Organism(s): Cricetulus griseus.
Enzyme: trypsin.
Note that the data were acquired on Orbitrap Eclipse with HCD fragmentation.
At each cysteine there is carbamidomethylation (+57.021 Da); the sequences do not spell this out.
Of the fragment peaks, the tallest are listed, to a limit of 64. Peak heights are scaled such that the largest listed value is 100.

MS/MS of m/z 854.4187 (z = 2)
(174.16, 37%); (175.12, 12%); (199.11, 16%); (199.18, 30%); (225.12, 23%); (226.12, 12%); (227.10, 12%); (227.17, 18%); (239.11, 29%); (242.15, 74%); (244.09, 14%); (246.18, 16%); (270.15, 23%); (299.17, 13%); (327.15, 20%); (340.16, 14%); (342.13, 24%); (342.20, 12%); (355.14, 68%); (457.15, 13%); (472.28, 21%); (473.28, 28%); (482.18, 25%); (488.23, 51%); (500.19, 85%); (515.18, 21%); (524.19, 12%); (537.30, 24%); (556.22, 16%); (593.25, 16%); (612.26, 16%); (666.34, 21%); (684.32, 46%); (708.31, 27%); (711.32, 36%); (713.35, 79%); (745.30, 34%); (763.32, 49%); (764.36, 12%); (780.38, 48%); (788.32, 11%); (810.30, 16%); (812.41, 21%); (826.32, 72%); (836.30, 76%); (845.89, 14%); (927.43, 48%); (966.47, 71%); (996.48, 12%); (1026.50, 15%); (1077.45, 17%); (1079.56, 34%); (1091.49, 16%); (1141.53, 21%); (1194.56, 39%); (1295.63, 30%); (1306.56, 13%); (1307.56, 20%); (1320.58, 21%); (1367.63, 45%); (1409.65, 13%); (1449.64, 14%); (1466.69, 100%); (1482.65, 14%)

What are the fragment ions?
246.18 -> y2; 537.30 -> y4; 666.34 -> y5; 780.38 -> y6; 966.47 -> y7; 1079.56 -> y8; 1194.56 -> y9; 1295.63 -> y10; 1409.65 -> y11; 1466.69 -> y12; 242.15 -> b2; 299.17 -> b3; 1449.64 -> y12-NH3; 225.12 -> b2-NH3; 612.26 -> b6-NH3; 845.89 -> precursor-NH3++

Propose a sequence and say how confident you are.
LQGNTDLWNEYQVK (confident, 99%)